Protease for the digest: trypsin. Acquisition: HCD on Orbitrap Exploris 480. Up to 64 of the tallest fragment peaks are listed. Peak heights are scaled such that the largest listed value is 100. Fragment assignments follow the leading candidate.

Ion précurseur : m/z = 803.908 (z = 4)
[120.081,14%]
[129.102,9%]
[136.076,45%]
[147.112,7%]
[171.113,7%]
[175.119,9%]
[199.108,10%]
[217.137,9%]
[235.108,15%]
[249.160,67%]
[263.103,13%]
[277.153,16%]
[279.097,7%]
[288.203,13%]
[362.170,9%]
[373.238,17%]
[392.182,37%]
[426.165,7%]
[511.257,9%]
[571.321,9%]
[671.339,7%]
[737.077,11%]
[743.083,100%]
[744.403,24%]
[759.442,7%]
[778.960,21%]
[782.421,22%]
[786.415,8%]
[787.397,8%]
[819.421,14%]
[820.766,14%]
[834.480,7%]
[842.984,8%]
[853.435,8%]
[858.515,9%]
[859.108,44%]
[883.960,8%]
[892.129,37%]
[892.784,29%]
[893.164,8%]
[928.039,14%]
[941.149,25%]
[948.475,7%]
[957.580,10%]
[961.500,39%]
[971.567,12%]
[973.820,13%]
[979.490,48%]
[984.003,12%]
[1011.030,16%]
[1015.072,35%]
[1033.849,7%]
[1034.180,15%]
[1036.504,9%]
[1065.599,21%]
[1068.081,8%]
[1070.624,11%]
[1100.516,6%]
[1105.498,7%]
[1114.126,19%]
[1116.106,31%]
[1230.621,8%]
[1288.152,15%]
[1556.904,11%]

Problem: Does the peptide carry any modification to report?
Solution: No modification to report.

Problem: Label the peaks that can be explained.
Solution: y1+ at 175.119 | y6++ at 373.238 | y6+++ at 249.160 | y14++ at 819.421 | y16++ at 961.500 | y17++ at 1011.030 | y19++ at 1116.106 | y19+++ at 744.403 | y20+++ at 782.421 | y21++ at 1230.621 | y21+++ at 820.766 | y22++ at 1288.152 | y22+++ at 859.108 | y23+++ at 892.129 | y24+++ at 941.149 | y25+++ at 979.490 | y26+++ at 1033.849 | b2+ at 277.153 | b3+ at 392.182 | y15-H2O++ at 883.960 | int. AY at 235.108 | int. DF at 263.103 | int. YD at 279.097 | int. DFV at 362.170 | int. YDF at 426.165 | immonium F at 120.081 | immonium Y at 136.076 | y26+++ M+1 at 1034.180

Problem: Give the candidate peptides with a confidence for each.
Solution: LYDFVDDNPLVHFKEAAYTNDTSIIRR, 99%

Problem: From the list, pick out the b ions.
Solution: b2 and b3.

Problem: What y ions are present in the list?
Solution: y1, y6, y14, y16, y17, y19, y20, y21, y22, y23, y24, y25 and y26.